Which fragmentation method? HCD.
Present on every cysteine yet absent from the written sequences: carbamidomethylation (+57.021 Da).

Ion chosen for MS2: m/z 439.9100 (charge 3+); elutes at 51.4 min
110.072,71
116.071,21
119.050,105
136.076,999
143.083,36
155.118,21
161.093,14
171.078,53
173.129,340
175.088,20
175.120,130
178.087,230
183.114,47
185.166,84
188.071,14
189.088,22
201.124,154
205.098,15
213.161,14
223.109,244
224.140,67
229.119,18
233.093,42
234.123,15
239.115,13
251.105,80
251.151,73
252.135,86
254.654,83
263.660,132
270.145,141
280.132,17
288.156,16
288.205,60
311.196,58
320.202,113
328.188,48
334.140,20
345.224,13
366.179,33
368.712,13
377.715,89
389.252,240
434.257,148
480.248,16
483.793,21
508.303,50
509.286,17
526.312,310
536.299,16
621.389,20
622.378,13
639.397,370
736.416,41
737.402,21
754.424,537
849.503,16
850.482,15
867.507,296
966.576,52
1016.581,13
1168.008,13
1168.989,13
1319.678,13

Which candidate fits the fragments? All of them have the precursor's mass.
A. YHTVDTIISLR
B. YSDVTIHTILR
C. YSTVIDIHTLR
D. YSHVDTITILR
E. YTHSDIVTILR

Choose C, YSTVIDIHTLR. Count the b and y ions that match: 2 for A, 5 for B, 14 for C, 3 for D and 2 for E.

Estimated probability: 99%
Ions assigned: 175.120 = y1, 288.205 = y2, 389.252 = y3, 526.312 = y4, 263.660 = y4(2+), 639.397 = y5, 320.202 = y5(2+), 754.424 = y6, 377.715 = y6(2+), 867.507 = y7, 434.257 = y7(2+), 966.576 = y8, 483.793 = y8(2+), 251.105 = b2, 508.303 = y4-H2O, 509.286 = y4-NH3, 254.654 = y4-H2O(2+), 621.389 = y5-H2O, 311.196 = y5-H2O(2+), 736.416 = y6-H2O, 737.402 = y6-NH3, 368.712 = y6-H2O(2+), 849.503 = y7-H2O, 850.482 = y7-NH3, 233.093 = b2-H2O, 334.140 = b3-H2O, 223.109 = a2, 161.093 = internal ST-CO, 171.078 = internal ST-H2O, 173.129 = internal TV-CO, 183.114 = internal TV-H2O, 185.166 = internal VI-CO, 189.088 = internal ST, 201.124 = internal TV, 213.161 = internal VI, 229.119 = internal ID, 239.115 = internal HT, 251.151 = internal IH, 270.145 = internal STV-H2O, 288.156 = internal STV, 328.188 = internal VID, 366.179 = internal DIH, 110.072 = immonium H, 136.076 = immonium Y